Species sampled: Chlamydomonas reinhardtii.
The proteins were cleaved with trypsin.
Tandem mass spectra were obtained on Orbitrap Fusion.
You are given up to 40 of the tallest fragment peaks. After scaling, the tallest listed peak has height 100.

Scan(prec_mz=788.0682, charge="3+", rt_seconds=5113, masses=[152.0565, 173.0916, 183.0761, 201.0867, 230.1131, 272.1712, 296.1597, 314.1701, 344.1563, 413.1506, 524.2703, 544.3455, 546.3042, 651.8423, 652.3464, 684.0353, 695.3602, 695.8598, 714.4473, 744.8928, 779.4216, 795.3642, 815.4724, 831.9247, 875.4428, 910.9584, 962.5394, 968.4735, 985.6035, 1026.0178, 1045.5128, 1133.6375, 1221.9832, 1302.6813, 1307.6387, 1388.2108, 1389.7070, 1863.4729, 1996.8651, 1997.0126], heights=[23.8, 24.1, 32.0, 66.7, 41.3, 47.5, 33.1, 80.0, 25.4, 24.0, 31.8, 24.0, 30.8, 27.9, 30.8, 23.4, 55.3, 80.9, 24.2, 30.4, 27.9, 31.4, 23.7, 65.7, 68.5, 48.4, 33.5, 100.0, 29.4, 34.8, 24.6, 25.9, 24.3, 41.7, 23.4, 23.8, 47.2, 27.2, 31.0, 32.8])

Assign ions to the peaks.
272.1712 y2, 815.4724 y8, 962.5394 y9, 1302.6813 y13, 651.8423 y13++, 1389.7070 y14, 695.3602 y14++, 744.8928 y15++, 831.9247 y17++, 875.4428 y18++, 910.9584 y19++, 968.4735 y20++, 201.0867 b2, 314.1701 b3, 183.0761 b2-H2O, 296.1597 b3-H2O, 524.2703 b5-H2O, 173.0916 a2, 652.3464 y13++ 13C, 695.8598 y14++ 13C

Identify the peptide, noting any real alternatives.
EALLDASSSVSPDGAFASSVAKPR - 99%